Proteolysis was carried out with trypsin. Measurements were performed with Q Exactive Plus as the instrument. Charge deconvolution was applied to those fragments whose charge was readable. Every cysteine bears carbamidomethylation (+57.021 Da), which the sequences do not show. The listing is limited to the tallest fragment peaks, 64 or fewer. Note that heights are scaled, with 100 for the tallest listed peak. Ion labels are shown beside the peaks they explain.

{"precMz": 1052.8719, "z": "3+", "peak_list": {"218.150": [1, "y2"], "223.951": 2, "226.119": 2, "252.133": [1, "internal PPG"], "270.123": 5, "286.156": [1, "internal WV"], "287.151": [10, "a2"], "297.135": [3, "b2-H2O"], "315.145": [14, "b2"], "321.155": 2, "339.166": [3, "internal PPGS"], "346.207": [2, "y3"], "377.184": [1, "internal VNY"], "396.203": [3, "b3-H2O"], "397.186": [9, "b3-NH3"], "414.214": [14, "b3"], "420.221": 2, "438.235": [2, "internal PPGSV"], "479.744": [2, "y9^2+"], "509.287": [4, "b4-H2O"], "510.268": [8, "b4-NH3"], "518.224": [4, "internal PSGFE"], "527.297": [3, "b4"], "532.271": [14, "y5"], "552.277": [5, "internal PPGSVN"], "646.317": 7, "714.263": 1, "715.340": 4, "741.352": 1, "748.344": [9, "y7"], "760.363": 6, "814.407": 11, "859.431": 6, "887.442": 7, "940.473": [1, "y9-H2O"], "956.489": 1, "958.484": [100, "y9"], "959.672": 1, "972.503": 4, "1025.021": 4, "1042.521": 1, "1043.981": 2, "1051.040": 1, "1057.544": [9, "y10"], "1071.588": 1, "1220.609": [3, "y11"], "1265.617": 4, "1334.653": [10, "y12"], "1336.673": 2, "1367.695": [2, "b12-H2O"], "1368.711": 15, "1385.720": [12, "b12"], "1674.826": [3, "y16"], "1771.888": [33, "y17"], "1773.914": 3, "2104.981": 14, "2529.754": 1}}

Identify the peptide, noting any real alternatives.
QWVIVNKPSGFEPPGSVNYVPITDGEQAK
Confidence: 0.99

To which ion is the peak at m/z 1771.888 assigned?
The m/z 1771.888 peak is y17, meaning the last 17 residues (PPGSVNYVPITDGEQAK), charge 1+.

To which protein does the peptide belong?
30S ribosomal protein S3ae (rps3ae, A0A060HH27), residues 19 to 47.